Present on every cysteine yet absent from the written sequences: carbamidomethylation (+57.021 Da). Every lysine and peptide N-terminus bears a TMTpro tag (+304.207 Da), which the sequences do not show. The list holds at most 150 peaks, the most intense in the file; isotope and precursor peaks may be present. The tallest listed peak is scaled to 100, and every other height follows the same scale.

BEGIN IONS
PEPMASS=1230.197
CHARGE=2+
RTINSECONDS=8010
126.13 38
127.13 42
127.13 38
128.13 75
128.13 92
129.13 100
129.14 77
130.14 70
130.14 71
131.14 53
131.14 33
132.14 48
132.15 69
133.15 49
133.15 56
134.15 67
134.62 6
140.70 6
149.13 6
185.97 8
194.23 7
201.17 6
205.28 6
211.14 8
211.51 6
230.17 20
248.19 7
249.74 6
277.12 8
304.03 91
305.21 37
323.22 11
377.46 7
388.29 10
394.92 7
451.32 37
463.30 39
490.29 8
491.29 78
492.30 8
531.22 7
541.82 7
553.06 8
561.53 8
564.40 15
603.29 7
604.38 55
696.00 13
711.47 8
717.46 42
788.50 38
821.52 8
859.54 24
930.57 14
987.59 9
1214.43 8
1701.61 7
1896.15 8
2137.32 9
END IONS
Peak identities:
129.13,reporter
128.13,reporter
491.29,b1
129.14,reporter
128.13,reporter
130.14,reporter
130.14,reporter
132.15,reporter
134.15,reporter
133.15,reporter
604.38,b2
131.14,reporter
133.15,reporter
132.14,reporter
127.13,reporter
717.46,b3
463.30,a1
126.13,reporter
788.50,b4
127.13,reporter
451.32,y1
305.21,intact tag
131.14,reporter
859.54,b5
564.40,y2
930.57,b6
987.59,b7
821.52,y4-H2O
492.30,b1 isotope
277.12,internal EF
711.47,y3
ID: WLLAAAGVEFEEQFLK
Probability: 99%
PTMs: only the fixed ones
Matched intensity: 82%
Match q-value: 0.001
Protein match: Glutathione S-transferase alpha-3 (Gsta3, P04904)
Location: 21-36
Stretches of unproven order: V8-Q13

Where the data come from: The origin of the sample is Rattus norvegicus. Conditions of this sample: strain: Wistar (RjHan:WI), male; material: liver; fraction: 1. For digestion, trypsin was used. Instrument used: Q Exactive HF. Fragmentation used: HCD.